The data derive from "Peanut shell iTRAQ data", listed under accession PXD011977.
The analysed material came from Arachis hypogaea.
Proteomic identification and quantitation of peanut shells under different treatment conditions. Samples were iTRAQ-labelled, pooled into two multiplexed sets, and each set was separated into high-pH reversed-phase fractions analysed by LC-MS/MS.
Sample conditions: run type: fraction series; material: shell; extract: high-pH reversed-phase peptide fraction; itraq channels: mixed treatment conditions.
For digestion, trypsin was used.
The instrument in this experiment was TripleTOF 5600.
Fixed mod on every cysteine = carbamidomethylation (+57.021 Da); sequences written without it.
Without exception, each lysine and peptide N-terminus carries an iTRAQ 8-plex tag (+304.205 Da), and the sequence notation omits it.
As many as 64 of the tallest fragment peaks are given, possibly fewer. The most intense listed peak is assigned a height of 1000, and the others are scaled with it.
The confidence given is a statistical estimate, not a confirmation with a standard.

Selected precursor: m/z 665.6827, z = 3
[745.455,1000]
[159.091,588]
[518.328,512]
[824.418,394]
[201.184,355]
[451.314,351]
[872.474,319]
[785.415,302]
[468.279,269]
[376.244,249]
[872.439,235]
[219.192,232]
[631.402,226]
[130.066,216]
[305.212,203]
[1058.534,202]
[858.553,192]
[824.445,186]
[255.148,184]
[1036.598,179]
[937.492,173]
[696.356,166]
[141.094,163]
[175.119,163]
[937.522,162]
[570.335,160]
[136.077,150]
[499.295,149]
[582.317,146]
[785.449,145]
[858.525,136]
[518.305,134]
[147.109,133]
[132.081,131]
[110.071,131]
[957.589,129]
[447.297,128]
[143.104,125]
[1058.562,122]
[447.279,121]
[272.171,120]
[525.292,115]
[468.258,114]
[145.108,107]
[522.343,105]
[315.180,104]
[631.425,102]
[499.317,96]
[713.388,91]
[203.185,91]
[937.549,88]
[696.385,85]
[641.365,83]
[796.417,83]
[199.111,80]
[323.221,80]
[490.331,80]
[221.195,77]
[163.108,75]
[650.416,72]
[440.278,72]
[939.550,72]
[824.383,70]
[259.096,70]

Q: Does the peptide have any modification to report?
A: No, none to report.

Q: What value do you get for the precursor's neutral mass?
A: First m/z − 1.00728, then × 3: 1994.026 Da.

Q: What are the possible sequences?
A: YGGNQLWSGSAAGVAPR [high, 99%]

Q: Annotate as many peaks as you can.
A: y1 175.119, y2 272.171, y5 499.295, y6 570.335, y7 641.365, y9 785.415, y10 872.474, y11 1058.534, b1 468.279, b2 525.292, b3 582.317, b4 696.356, b5 824.418, b6 937.492, y2-NH3 255.148, a1 440.278, a5 796.417, imm. Y 136.077, imm. W 159.091, cleaved tag 305.212

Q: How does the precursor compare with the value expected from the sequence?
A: Compared with the calculated m/z (665.6832), the error amounts to -0.7 ppm.

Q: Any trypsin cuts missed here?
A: No site was missed.

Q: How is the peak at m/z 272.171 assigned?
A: Peak at m/z 272.171, assigned y2: the last 2 residues (PR), charge 1+.